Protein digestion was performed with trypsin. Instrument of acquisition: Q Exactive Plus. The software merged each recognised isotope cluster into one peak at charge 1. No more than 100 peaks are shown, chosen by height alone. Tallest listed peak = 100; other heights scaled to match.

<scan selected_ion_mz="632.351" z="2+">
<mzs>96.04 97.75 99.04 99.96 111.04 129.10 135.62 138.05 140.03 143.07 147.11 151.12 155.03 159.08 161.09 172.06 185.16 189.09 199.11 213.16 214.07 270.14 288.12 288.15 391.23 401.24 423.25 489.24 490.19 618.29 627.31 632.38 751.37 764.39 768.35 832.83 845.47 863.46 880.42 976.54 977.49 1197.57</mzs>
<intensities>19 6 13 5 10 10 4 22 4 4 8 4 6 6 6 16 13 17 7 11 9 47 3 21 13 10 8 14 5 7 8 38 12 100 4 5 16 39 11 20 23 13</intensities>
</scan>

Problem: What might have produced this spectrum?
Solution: TSVIVPDNYKK
Probability: 99%

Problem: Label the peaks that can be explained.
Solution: 129.10 -> y(1)-18; 147.11 -> y(1); 161.09 -> a(2); 185.16 -> int. VI-28; 189.09 -> b(2); 213.16 -> int. VI; 270.14 -> b(3)-18; 288.15 -> b(3); 401.24 -> b(4); 490.19 -> int. PDNY; 764.39 -> y(6); 863.46 -> y(7); 976.54 -> y(8)

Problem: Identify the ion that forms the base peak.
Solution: The ion at m/z 764.39 is y(6), corresponding to the last 6 residues (PDNYKK), charge 1+.